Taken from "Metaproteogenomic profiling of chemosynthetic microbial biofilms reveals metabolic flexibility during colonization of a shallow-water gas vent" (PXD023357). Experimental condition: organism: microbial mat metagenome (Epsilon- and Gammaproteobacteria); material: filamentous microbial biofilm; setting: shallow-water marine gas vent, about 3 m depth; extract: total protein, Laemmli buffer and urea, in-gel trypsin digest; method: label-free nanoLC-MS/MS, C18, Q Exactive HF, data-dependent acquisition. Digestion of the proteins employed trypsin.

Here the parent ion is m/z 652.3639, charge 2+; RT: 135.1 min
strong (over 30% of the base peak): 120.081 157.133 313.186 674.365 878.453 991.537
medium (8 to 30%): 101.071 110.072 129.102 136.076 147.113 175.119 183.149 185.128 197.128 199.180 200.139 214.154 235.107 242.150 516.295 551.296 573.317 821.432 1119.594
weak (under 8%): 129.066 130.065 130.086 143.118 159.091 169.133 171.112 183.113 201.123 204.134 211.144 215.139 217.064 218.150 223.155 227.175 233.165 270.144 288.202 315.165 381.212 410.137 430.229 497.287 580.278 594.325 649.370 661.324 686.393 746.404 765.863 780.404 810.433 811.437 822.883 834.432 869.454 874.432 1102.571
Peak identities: 175.119 = y1 | 288.202 = y2 | 516.295 = y4 | 573.317 = y5 | 674.365 = y6 | 821.432 = y7 | 878.453 = y8 | 991.537 = y9 | 1119.594 = y10 | 185.128 = b2 | 313.186 = b3 | 1102.571 = y10-NH3 | 551.296 = y10-H2O 2+ | 157.133 = a2 | 143.118 = LG-CO internal | 171.112 = LG internal | 214.154 = LQ-CO internal | 242.150 = LQ internal | 101.071 = imm Q | 120.081 = imm F
Putative IDs:
  ALQLGFTGPMLR, probability 99%
Chemical formula: C59H98N16O15S
Calculated mass: 1302.7118 Da
Precursor error: +1.1 ppm
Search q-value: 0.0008
Observed mass: 1302.713 Da
Probably mixed in: DFM[Oxidation]LWVNYAK, charge 2, m/z 651.81; its peaks: 147.113 = y1 | 218.150 = y2 | 381.212 = y3 | 410.137 = b3 | 594.325 = y5 | 780.404 = y6